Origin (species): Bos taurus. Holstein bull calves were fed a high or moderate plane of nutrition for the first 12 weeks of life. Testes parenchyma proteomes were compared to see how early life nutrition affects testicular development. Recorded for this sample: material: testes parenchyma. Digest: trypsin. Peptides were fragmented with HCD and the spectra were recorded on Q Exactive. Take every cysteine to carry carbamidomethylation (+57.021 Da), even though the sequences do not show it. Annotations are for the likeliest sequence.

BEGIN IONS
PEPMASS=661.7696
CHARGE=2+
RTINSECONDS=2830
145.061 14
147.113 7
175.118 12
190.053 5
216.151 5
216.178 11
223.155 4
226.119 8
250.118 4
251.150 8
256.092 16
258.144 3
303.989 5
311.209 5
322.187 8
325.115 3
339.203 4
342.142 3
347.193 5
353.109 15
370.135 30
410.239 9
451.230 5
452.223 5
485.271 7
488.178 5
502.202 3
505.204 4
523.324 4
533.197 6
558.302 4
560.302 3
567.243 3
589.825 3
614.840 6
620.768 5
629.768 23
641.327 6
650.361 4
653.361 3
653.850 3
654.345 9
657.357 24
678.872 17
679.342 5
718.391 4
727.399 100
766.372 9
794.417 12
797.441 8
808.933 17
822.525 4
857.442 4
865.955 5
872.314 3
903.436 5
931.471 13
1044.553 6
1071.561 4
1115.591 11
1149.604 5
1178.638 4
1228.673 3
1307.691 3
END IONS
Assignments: [(175.118, "y1"), (190.053, "b1"), (322.187, "y2"), (370.135, "b6-H2O^2+"), (451.230, "y3"), (452.223, "y7^2+"), (567.243, "y9^2+"), (629.768, "precursor-CH4SO^2+"), (679.342, "y5"), (766.372, "y6"), (872.314, "b7"), (903.436, "y7")]
Ranked matches:
- (+42.01)-M(+15.99)DDHSLDEFR (0.99)
Chemical formula: C54H79N15O22S | Theoretical neutral mass: 1321.5245 Da | Explained intensity: 20% | Source protein: F-box/WD repeat-containing protein 8 (FBXW8, E1BGE6) | Location: 1-10 | Measured neutral mass: 1321.525 Da | Residues the ladder does not order: L6-D7